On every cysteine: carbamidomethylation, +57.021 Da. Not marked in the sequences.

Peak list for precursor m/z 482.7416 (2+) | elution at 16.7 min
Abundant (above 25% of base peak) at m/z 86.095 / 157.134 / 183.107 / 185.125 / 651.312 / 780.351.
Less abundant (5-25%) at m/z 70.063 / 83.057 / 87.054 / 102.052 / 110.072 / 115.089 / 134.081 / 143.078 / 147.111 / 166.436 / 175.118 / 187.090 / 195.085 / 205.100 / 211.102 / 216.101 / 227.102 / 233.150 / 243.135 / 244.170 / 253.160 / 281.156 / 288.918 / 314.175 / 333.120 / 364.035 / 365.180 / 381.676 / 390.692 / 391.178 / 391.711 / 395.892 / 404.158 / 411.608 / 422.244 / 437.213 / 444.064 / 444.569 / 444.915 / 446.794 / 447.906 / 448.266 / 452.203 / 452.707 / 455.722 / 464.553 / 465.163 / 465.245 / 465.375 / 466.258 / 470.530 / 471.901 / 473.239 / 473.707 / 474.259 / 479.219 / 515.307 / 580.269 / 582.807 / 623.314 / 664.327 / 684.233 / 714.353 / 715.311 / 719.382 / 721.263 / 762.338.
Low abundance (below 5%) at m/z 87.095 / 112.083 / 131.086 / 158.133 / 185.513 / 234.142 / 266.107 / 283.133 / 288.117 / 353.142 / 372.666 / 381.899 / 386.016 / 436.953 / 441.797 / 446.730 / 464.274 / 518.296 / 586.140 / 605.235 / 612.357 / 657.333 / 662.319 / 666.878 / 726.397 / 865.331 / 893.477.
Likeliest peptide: ALEATNMSK
How sure: 0.99
Calculated mass: 963.4695 Da | Error: -0.9 ppm | Intensity explained: 42% | Backbone bonds with an ion: 7 of 8 | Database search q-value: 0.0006 | Measured neutral mass: 963.469 Da
Fragment ions: L/I immonium at 86.095 | b2+ at 185.125 | a2+ at 157.134 | y7+ at 780.351 | y6+ at 651.312 | y5+ at 580.269 | E immonium at 102.052 | y3+ at 365.180 | y4+ at 479.219 | b3+ at 314.175 | y7-H2O+ at 762.338 | N immonium at 87.054 | y7-H2O++ at 381.676 | y1+ at 147.111 | NMS internal at 333.120 | y2+ at 234.142

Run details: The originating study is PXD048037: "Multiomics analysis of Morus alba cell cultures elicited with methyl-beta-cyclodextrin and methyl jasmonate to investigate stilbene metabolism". Source species: Morus alba. Sample conditions: material: suspension culture cells; extract: total protein, phenol extraction, tryptic digest. The proteins underwent trypsin digestion. Fragmentation by CID; spectra measured on 6550 iFunnel Q-TOF LC/MS.